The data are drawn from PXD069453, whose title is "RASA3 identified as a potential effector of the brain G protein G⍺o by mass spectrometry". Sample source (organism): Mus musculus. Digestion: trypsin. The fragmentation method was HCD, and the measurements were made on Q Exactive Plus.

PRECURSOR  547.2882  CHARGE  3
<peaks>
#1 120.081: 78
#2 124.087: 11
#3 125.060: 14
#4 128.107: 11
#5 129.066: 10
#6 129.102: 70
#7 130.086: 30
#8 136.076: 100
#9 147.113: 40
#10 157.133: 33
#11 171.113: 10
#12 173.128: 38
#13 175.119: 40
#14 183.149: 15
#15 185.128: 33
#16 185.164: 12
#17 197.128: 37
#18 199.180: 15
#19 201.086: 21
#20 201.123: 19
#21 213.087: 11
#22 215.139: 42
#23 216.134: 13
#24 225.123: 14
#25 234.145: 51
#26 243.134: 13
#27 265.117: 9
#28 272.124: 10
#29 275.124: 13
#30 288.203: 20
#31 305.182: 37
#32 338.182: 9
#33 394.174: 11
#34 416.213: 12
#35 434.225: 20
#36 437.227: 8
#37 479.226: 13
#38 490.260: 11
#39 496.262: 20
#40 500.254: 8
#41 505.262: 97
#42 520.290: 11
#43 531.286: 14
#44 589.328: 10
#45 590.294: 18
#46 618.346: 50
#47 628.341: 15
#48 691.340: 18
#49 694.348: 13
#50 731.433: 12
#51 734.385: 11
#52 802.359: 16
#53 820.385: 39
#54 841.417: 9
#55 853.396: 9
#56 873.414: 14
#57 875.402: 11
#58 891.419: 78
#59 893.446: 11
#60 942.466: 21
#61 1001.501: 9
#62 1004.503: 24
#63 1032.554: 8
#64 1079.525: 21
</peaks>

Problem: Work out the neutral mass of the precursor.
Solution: It is 1638.843 Da, since (m/z − 1.00728) × 3 gives that value.

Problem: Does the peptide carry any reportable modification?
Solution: No modification to report.

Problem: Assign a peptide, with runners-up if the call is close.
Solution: ELEVHTEALIAEASK
Certainty: confident, 99%

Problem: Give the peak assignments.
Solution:
* 129.102 = y1-18
* 130.086 = y1-17
* 147.113 = y1
* 157.133 = int(AL-28)
* 185.128 = int(AL)
* 201.086 = int(EA)
* 215.139 = a2
* 216.134 = y2-18
* 225.123 = b2-18
* 234.145 = y2
* 243.134 = b2
* 272.124 = int(AEA)
* 305.182 = y3
* 338.182 = int(VHT)
* 416.213 = y4-18
* 434.225 = y4
* 505.262 = y5
* 590.294 = b5-18
* 618.346 = y6
* 691.340 = b6-18
* 731.433 = y7
* 820.385 = b7-18
* 891.419 = b8-18
* 1004.503 = b9-18
* 1032.554 = y10

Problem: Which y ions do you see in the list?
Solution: y1, y2, y3, y4, y5, y6, y7 and y10.

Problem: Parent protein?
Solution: Serine/threonine-protein kinase MRCK alpha (Cdc42bpa, Q3UU96), residues 630 to 644.